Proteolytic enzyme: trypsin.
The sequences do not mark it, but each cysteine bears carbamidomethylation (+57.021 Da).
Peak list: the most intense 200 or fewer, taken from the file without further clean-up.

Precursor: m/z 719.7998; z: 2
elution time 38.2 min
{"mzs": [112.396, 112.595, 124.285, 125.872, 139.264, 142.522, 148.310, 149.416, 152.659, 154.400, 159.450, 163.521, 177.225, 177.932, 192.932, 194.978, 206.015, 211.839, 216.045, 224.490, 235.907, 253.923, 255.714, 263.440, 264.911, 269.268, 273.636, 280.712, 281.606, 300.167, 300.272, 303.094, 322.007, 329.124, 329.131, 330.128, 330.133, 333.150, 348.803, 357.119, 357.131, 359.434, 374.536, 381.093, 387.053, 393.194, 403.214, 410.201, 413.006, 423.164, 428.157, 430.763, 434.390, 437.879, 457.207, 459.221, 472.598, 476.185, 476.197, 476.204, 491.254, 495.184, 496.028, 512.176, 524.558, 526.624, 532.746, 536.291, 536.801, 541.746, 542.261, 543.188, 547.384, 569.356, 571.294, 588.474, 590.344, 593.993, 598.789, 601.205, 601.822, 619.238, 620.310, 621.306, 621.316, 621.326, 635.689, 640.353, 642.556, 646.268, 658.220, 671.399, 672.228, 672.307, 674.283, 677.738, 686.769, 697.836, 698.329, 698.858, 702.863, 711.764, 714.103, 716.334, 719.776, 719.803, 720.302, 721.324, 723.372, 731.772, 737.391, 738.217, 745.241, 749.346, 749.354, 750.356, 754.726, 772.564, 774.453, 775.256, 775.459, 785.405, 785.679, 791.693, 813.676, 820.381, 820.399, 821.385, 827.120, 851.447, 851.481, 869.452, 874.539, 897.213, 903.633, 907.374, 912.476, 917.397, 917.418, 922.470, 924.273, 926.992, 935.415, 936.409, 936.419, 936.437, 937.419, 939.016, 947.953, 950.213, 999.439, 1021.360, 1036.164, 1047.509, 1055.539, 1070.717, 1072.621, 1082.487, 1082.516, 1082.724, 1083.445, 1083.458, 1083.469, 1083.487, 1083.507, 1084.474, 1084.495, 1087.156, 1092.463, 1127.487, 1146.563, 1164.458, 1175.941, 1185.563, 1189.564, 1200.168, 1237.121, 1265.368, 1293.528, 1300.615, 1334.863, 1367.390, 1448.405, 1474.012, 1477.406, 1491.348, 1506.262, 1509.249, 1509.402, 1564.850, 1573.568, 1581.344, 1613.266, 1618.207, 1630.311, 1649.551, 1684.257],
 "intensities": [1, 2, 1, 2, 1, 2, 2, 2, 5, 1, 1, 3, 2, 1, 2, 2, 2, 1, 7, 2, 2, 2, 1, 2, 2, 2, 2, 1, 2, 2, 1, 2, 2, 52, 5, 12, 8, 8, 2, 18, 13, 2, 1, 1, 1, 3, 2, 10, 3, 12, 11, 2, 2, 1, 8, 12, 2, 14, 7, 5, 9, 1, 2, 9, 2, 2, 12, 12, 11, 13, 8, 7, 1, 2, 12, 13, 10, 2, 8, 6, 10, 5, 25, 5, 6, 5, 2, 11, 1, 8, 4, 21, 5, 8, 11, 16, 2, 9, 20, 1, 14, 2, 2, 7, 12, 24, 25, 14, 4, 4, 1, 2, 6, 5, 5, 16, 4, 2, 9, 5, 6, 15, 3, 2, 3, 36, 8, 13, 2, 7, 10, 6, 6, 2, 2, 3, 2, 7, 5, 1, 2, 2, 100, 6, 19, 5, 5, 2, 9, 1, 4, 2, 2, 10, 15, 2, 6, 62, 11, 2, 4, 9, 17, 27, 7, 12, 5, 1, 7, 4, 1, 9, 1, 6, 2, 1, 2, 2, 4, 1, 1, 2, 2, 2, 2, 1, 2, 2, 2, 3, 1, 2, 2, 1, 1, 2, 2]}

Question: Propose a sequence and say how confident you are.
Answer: Y[Phospho]IFDAECALEK
Conf.: 99%
Other candidates: nothing close

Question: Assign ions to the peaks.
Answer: y8 at 935.415 | y9 at 1082.487 | a2 at 329.124 | y7 at 820.381 | y5 at 620.310 | precursor^2 13C at 720.302 | precursor^2 at 719.803 | y8 13C at 936.419 | b2 at 357.119 | y9^2 at 541.746 | y7 13C at 821.385 | y9-H2O^2 at 532.746 | a2 13C at 330.128 | a3 at 476.197 | a1 at 216.045 | y8-H2O at 917.397 | b4-H2O at 601.205 | y5 13C at 621.316 | y6 at 749.346 | y8 13C2 at 937.419